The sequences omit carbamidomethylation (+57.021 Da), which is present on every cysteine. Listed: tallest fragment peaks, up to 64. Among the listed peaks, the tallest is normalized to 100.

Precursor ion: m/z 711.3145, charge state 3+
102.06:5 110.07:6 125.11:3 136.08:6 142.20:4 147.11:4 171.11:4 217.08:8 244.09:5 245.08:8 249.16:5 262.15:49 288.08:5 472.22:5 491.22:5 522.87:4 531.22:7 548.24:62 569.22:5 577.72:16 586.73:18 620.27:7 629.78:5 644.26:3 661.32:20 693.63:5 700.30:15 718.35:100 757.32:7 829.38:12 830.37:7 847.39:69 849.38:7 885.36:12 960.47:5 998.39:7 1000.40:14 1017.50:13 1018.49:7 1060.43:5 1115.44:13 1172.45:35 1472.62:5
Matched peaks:
imm(E) 102.06
internal GL 171.11
a2 217.08
internal QD 244.09
b2 245.08
y2 262.15
internal DN[Deamidated]G 288.08
b4 472.22
y4 491.22
y5-NH3 531.22
y5 548.24
b13-H2O^2 577.72
b13^2 586.73
y6 661.32
b8 700.30
y7 718.35
b9 757.32
y8-H2O 829.38
y8-NH3 830.37
y8 847.39
y9 960.47
b11 1000.40
y10 1017.50
b12 1115.44
b13 1172.45
y15-NH3 1472.62
ID: DEARGGGGGQDN[Deamidated]GLEGLGNDSR
Posterior probability: 98%
Formula: C81H130N30O38 | Error: +2.5 ppm | Matched intensity: 84% | Protein's organism: Homo sapiens | Observed mass: 2130.922 Da | Residues whose order the peaks leave open: D1-E2, A3-R4, Q10-D11, N19-D20, S21-R22

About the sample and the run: This sample is of Homo sapiens origin. Conditions of this sample: method: Q Exactive, LC-MS/MS. Proteins were proteolysed with trypsin. Fragmentation technique: HCD.